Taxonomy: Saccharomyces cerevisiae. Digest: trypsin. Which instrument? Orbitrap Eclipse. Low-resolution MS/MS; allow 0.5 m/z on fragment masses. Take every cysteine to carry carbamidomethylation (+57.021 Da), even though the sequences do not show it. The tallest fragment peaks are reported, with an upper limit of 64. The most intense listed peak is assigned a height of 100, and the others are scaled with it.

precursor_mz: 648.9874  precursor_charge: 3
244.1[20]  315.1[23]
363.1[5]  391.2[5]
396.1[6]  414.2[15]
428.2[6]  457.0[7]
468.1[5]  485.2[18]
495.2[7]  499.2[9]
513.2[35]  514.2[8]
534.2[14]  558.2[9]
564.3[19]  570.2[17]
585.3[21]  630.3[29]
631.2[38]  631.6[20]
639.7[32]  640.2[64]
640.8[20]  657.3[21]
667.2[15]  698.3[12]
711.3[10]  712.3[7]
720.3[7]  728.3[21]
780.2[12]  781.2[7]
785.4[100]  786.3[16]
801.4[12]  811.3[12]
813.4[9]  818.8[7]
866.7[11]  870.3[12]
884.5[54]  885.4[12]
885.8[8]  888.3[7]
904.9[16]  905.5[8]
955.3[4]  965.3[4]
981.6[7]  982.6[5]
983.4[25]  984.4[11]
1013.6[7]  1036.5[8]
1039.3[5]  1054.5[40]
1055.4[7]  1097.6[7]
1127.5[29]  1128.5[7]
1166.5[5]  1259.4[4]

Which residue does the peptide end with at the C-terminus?
K, lysine.

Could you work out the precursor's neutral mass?
Take the m/z, subtract 1.00728, multiply what remains by 3, and you get 1943.940 Da.

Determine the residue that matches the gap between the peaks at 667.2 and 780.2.
gap=113.0; residue=leucine or isoleucine (L/I); residue mass=113.1

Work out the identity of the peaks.
y5 = 558.2, y7 +DK = 801.4, y8 +S = 888.3, y11(2+) +LNY = 640.2, y16(2+) = 904.9, b6 = 667.2, b7 +L = 780.2, b11 = 1259.4, b11(2+) = 630.3, b7 iso1 = 781.2

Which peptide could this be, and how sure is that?
HGDMLILNYSDKPANEK, 99%

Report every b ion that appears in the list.
b6, b7 and b11.

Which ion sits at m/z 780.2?
The ion b7 accounts for m/z 780.2: the first 7 residues (HGDMLIL), charge 1+.

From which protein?
Nuclear protein localization protein 4 (NPL4, P33755), residues 70 to 86.

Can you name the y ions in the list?
y5, y7, y8, y11 and y16.